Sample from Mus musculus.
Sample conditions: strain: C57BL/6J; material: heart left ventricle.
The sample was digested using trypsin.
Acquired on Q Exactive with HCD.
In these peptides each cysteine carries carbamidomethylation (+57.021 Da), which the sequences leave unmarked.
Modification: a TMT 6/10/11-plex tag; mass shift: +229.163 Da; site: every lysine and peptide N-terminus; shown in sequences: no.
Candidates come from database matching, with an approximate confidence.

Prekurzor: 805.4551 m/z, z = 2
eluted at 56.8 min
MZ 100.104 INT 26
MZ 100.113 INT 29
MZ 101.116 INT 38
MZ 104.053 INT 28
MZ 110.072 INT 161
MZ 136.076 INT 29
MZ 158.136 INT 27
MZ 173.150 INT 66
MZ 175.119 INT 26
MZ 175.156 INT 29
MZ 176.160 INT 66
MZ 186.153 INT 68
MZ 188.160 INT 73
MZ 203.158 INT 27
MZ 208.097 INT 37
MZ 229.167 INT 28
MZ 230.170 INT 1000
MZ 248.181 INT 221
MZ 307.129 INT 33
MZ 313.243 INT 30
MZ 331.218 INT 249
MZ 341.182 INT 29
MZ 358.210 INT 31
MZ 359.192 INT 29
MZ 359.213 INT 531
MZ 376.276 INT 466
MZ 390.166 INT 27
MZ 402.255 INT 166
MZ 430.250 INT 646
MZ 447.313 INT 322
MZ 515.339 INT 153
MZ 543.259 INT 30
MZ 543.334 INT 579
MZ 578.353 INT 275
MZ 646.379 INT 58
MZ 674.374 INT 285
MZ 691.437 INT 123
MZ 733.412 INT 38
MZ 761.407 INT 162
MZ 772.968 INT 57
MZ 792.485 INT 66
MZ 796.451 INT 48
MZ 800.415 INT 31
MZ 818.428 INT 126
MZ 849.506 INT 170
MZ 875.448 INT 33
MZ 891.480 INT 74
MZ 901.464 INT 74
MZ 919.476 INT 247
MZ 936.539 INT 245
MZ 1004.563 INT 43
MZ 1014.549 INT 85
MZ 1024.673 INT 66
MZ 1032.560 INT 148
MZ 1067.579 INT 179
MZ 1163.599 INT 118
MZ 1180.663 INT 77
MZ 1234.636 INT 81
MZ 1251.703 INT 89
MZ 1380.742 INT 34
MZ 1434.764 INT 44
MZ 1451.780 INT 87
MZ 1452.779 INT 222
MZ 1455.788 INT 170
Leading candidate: EALMSGTLMAK
Confidence: 0.99
PTMs: only the fixed ones
Molecular formula: C64[13C]8H126N14[15N]2O20S2
Calculated mass: 1608.8985 Da
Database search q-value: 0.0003
From protein: PGC-1 and ERR-induced regulator in muscle protein 1 (Perm1, Q149B8)
Location: 216-226
Organism: Mus musculus
Order not fixed by the main ion series: none
Peak annotations: immonium M at 104.053; intact tag at 230.170; a1 at 331.218; internal SGTL at 359.192; b1 at 359.213; y1 at 376.276; a2 at 402.255; b2 at 430.250; y2 at 447.313; a3 at 515.339; b3 at 543.334; y3 at 578.353; a4 at 646.379; b4 at 674.374; y4 at 691.437; a5 at 733.412; b5 at 761.407; y5 at 792.485; precursor-18^2 at 796.451; b6-18 at 800.415; b6 at 818.428; y6 at 849.506; a7 at 891.480; b7-18 at 901.464; b7 at 919.476; y7 at 936.539; a8 at 1004.563; b8-18 at 1014.549; b8 at 1032.560; y8 at 1067.579; b9 at 1163.599; y9 at 1180.663; b10 at 1234.636; y10 at 1251.703